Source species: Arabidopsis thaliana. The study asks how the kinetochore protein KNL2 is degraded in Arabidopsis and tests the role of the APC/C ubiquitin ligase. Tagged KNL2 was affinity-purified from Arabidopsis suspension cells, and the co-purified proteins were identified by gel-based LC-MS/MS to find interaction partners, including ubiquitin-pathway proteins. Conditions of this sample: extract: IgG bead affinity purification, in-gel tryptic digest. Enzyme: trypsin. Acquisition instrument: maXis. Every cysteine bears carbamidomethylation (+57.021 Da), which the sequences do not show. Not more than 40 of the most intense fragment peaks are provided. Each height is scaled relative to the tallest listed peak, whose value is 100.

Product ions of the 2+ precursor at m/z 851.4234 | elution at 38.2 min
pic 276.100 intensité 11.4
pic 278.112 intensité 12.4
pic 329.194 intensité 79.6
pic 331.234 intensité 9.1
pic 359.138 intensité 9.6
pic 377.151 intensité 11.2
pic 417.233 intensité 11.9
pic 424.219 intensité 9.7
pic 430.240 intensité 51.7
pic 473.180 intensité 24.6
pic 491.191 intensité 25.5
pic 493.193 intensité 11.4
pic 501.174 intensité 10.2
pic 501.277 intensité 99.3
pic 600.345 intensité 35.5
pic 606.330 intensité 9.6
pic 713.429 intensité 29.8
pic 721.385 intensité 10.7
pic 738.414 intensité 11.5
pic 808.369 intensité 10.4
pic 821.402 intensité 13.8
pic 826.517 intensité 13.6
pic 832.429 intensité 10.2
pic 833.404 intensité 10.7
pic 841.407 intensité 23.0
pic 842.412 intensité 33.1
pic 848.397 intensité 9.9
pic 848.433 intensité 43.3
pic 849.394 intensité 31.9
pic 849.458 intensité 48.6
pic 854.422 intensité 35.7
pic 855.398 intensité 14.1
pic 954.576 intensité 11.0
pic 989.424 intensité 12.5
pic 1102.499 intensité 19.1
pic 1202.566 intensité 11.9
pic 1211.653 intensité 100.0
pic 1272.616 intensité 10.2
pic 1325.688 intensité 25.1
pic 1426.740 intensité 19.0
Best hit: M(ox)QTNPCQILVATPGR, firm, 99%
Formula: C70H120N22O23S2 | Calculated monoisotopic mass: 1700.8338 Da | Precursor mass error: -0.9 ppm | Cleavages seen: 10 of 14 | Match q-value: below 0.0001 | Precursor neutral mass: 1700.832 Da | Order not fixed by the main ion series: M1-Q2, P5-C6, P13-R15
Peak annotations: b2 = 276.100 | y3 = 329.194 | b3-H2O = 359.138 | b3 = 377.151 | y4 = 430.240 | b4-H2O = 473.180 | b4 = 491.191 | y5 = 501.277 | y6 = 600.345 | y11++ = 606.330 | y7 = 713.429 | y8 = 826.517 | precursor-H2O++ = 842.412 | y9 = 954.576 | b8 = 989.424 | b9 = 1102.499 | y11 = 1211.653 | b11 = 1272.616 | y12 = 1325.688 | y13 = 1426.740